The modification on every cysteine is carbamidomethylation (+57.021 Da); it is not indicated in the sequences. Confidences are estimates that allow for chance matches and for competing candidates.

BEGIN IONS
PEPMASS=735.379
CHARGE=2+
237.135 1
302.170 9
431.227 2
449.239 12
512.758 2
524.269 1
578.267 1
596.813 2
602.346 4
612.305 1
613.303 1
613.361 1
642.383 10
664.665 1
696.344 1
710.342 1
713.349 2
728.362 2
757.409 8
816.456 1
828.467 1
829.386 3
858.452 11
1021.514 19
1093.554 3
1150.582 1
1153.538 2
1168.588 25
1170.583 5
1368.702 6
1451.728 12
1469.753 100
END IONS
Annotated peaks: 302.170: b2; 431.227: b3-H2O; 449.239: b3; 512.758: b8(2+); 612.305: b4; 642.383: y6; 713.349: b5; 757.409: y7; 858.452: y8; 1021.514: y9; 1150.582: y10-H2O; 1153.538: b9; 1168.588: y10; 1368.702: y11; 1469.753: parent
Plausible peptides:
#1 TK(+72.02)FYTDPVEAVK	90%
Elemental formula: C68H104N14O22
Monoisotopic mass: 1468.7450 Da
Bonds covered: 8 of 11
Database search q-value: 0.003
Protein match: Succinyl-CoA:3-ketoacid coenzyme A transferase 1, mitochondrial (Oxct1, Q9D0K2)
Specificity: one end was not made by the enzyme
Order taken from the database: P7-V8, A10-K12

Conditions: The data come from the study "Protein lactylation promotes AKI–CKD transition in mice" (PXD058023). organism=Mus musculus. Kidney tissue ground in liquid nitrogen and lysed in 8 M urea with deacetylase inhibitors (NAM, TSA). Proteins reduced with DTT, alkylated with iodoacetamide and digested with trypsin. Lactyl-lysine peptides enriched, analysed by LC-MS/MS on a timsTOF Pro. Sample conditions: material: kidney. The enzyme used for digestion was trypsin. Acquisition was done on timsTOF Pro. Processing: isotope clusters collapsed and converted to charge 1; other peaks left as measured.